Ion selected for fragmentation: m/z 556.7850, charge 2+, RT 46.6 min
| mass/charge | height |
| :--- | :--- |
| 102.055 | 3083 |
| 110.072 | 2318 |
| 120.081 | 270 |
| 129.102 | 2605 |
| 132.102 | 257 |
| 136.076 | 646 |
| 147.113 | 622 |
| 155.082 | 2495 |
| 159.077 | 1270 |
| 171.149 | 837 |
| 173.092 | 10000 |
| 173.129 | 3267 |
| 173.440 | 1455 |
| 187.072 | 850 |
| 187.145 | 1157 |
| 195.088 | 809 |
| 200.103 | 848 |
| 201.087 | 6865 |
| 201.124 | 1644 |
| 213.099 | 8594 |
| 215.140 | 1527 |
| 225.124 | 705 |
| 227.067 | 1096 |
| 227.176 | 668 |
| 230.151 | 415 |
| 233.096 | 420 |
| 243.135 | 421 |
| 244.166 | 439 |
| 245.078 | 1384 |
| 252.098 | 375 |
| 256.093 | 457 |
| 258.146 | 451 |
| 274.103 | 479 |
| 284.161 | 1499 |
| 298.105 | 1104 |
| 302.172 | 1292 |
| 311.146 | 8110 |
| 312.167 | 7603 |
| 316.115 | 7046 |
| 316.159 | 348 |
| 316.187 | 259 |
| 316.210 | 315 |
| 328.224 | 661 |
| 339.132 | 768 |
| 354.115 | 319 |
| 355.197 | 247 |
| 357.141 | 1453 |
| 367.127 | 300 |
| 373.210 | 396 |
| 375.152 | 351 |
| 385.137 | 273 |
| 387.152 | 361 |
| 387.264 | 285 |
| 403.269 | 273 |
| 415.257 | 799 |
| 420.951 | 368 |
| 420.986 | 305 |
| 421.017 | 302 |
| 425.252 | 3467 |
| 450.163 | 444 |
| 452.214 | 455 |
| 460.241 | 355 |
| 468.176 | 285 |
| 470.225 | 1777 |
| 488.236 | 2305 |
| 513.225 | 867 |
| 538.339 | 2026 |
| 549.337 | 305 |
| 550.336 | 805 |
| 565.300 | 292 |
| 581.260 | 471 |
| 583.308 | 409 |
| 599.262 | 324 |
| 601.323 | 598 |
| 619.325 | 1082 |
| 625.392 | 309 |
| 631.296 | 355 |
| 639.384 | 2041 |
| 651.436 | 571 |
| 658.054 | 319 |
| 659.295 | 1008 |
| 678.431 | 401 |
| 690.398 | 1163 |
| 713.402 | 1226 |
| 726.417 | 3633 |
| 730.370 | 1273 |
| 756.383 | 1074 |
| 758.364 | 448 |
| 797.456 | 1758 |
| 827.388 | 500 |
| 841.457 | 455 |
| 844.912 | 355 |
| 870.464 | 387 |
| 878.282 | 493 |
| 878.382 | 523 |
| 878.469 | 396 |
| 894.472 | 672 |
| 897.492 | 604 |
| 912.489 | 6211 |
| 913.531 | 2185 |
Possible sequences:
1. AEDASTLIVGH, secure, 99%
Chemical formula: C47H77N13O18; Monoisotopic mass: 1111.5510 Da; Mass error: +4.0 ppm; Explained intensity: 59%; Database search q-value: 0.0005; Observed mass: 1111.555 Da; Stretches of unproven order: A1-E2, G10-H11
Fragment assignments:
mz,ion
102.06,E immonium
110.07,H immonium
159.08,internal AS
173.09,a2
187.07,internal DA
187.15,internal TL-28
195.09,y2-18
201.09,b2
213.10,y2
215.14,internal TL
227.07,internal ED-18
227.18,internal LI
245.08,internal ED
256.09,internal DAS-18
274.10,internal DAS
284.16,internal STL-18
298.11,b3-18
302.17,internal STL
312.17,y3
316.12,b3
328.22,internal TLI
373.21,internal ASTL
375.15,internal DAST
387.15,b4
415.26,internal STLI
425.25,y4
538.34,y5
639.38,y6
726.42,y7
797.46,y8
894.47,y9-18
912.49,y9
Probably co-isolated: TVAQYFKQK (2+, m/z 556.81): y1 147.11, b2 201.12, y3 403.27, y4 550.34, y5 713.40, y6 841.46

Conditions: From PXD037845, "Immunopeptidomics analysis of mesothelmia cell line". The origin of the sample is Homo sapiens. Protease: none. The peptides were measured on Orbitrap Fusion.